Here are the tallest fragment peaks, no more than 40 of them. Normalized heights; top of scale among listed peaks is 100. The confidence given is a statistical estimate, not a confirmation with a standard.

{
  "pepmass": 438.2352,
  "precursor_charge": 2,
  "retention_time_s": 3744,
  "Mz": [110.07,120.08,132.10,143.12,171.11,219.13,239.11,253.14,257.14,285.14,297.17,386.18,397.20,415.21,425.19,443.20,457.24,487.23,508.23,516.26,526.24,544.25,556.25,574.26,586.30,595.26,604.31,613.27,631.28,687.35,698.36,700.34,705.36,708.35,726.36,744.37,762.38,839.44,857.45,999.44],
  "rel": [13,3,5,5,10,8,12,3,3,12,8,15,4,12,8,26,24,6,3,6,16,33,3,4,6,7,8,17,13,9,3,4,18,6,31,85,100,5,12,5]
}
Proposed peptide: IGTFHTSL (prob. 0.99)
Modified residues: none
Elemental formula: C40H62N10O12
Theoretical neutral mass: 874.4549 Da
Precursor mass error: +1.1 ppm
Explained intensity: 70%
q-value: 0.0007
Taxon: Homo sapiens
Order not fixed by the main ion series: H5-T6
Annotation:
mz,ion
762.38,y7
744.37,b7
726.36,b7-H2O
443.20,int GTFH
457.24,y4
705.36,y6
386.18,int TFH
110.07,imm. H
239.11,int HT
285.14,int FH
171.11,b2
687.35,y6-H2O
604.31,y5
219.13,y2
586.30,y5-H2O
487.23,int TFHT
143.12,a2
132.10,y1
120.08,imm. F
257.14,int FH-CO

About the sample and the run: Species sampled: Homo sapiens. Recorded for this sample: material: primary tumor tissue (colon); clinical group: colorectal adenocarcinoma; extract: HLA class I peptides (W6/32 immunoprecipitation). The peptides were measured without protease digestion. MS/MS acquired on Orbitrap Ascend.